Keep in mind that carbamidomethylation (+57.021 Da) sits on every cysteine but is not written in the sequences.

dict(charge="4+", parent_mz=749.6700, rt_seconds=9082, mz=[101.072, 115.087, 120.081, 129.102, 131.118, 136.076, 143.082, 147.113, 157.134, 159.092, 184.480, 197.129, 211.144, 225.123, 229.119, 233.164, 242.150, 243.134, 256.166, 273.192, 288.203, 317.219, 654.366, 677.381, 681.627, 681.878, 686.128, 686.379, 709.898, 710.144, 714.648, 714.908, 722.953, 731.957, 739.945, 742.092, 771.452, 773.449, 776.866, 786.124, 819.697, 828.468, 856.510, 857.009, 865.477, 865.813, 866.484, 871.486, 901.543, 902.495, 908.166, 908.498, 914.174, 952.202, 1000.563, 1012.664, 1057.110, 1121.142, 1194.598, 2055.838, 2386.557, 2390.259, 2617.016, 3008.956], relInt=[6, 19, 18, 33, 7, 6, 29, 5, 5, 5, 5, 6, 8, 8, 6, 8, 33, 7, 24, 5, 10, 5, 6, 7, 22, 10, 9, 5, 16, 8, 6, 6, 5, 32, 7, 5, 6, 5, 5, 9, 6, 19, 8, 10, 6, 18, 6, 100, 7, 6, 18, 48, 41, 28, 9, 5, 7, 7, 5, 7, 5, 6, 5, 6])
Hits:
  AALQEELQLCKGLVQALQTKVTQQGLK | 99%
Modifications: only the fixed ones
Elemental formula: C130H227N37O41S
Calculated mass: 2994.6536 Da
Precursor error: -0.9 ppm
Explained intensity: 42%
Precursor neutral mass: 2994.651 Da
Ions assigned: {"y23^3": 871.486, "y24^3": 914.174, "y1-H2O": 129.102, "b2": 143.082, "b3": 256.166, "y22^3": 828.468, "a2": 115.087, "y16^2 M+1": 857.009, "y18^2": 1000.563, "y16^2": 856.510, "y20^2": 1121.142, "y8": 901.543, "y19^2": 1057.110, "imm(Q)": 101.072, "y14^2": 771.452, "y3": 317.219, "y1": 147.113, "y7": 773.449}

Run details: Organism(s): Homo sapiens. Recorded for this sample: strain: K562; material: cytoplasmic fraction; extract: total protein; method: nanoLC-MS/MS Q Exactive Plus, data-dependent; fraction: unfractionated. Digestion of the proteins employed trypsin. Fragmentation = HCD.